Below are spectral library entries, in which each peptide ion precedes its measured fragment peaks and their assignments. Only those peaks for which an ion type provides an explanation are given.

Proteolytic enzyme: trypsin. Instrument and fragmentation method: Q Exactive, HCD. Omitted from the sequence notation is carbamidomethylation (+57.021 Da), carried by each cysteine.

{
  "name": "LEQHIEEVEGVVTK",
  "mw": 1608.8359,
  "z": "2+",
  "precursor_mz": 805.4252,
  "Mz": [101.071, 102.055, 110.071, 129.102, 130.086, 147.113, 201.123, 215.138, 223.155, 230.149, 243.133, 248.160, 251.149, 347.228, 371.192, 480.257, 503.319, 508.253, 582.779, 593.340, 620.335, 621.335, 632.357, 675.354, 675.851, 731.423, 748.872, 750.376, 860.465, 879.414, 978.485, 989.514, 1102.595, 1164.552, 1239.647, 1263.605],
  "rel": [29, 7, 43, 100, 20, 49, 14, 7, 8, 14, 17, 78, 7, 30, 15, 26, 26, 43, 8, 7, 27, 31, 7, 17, 30, 5, 6, 16, 16, 21, 20, 56, 32, 33, 22, 22],
  "ann": ["imm. Q", "imm. E", "imm. H", "y1-18", "y1-17", "y1", "internal-VT", "a2", "internal-HI-28", "y2-18", "b2", "y2", "internal-HI", "y3", "b3", "a4", "y5", "b4", "b10(2+)", "a5", "y11(2+)", "b5", "y6", "y12-18(2+)", "y12-17(2+)", "y7", "y13(2+)", "b6", "y8", "b7", "b8", "y9", "y10", "b10", "y11", "b11"]
}
ID confidence: 99%

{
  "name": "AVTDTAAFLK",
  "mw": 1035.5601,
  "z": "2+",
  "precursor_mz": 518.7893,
  "Mz": [120.081, 129.102, 130.086, 143.118, 147.112, 171.113, 260.196, 407.265, 765.412, 866.460],
  "rel": [56, 60, 21, 100, 31, 29, 16, 12, 12, 39],
  "ann": ["imm. F", "y1-18", "y1-17", "a2", "y1", "b2", "y2", "y3", "y7", "y8"]
}
ID confidence: 99%

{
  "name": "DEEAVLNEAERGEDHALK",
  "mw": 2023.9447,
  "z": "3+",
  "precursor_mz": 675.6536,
  "Mz": [102.055, 110.071, 129.102, 130.086, 143.118, 147.113, 171.112, 185.128, 201.087, 209.103, 217.082, 245.077, 260.196, 300.155, 331.233, 356.109, 374.118, 427.145, 445.157, 468.293, 563.281, 684.825, 741.374, 790.900, 826.416, 881.931, 890.946, 1313.583],
  "rel": [29, 43, 40, 16, 49, 35, 25, 7, 17, 5, 100, 100, 22, 18, 17, 8, 43, 6, 35, 23, 16, 25, 58, 40, 38, 6, 36, 8],
  "ann": ["imm. E", "imm. H", "y1-18", "y1-17", "internal-AV-28", "y1", "internal-AV", "internal-AL", "internal-EA", "internal-HA", "a2", "b2", "y2", "internal-EAV", "y3", "b3-18", "b3", "b4-18", "b4", "y4", "y10(2+)", "y12(2+)", "y13(2+)", "y14(2+)", "y15(2+)", "y16-18(2+)", "y16(2+)", "b12"]
}
ID confidence: 99%

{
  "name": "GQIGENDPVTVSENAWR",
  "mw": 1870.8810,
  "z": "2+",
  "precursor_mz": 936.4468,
  "Mz": [169.060, 175.118, 186.087, 187.072, 546.273, 762.348, 861.409, 962.461, 1158.590, 1273.613, 1573.695],
  "rel": [10, 13, 59, 9, 8, 52, 17, 46, 100, 29, 11],
  "ann": ["b2-17", "y1", "b2", "internal-GE", "y4", "y6", "y7", "y8", "y10", "y11", "y14"]
}
ID confidence: 99%